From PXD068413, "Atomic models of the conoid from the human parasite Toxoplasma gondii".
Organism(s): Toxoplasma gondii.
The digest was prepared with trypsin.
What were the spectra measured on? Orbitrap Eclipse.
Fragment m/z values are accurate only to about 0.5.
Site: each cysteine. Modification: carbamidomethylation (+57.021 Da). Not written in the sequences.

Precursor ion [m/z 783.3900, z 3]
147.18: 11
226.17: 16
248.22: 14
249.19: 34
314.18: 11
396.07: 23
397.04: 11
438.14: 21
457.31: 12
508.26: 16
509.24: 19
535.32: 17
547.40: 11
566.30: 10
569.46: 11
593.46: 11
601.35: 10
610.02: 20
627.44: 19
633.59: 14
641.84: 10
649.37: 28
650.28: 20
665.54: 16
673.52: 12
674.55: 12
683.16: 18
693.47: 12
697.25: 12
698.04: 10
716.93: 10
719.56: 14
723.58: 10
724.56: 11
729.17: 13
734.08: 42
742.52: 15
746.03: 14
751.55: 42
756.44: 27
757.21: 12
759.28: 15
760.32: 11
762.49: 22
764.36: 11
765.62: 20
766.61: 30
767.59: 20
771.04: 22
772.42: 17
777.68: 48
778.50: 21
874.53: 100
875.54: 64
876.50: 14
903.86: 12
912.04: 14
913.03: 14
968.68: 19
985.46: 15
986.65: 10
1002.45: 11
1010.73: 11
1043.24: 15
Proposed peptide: QHM(ox)IGPKPGAGQQQPQGGPGSFK (0.99)
Modifications: oxidation on M3
Chemical formula: C101H158N32O31S
Monoisotopic mass: 2347.1491 Da
Precursor mass error: -0.4 ppm
Backbone bonds with an ion: 10 of 22
Protein's organism: Toxoplasma gondii
Explained peaks: 147.18 is y1, 248.22 is b2-H2O, 249.19 is b2-NH3, 438.14 is y4, 509.24 is b4-NH3, 535.32 is y5, 610.02 is b12++, 649.37 is y7, 771.04 is y16++, 874.53 is y9, 875.54 is y9 isotope, 912.04 is y19++, 968.68 is y20++, 1002.45 is y10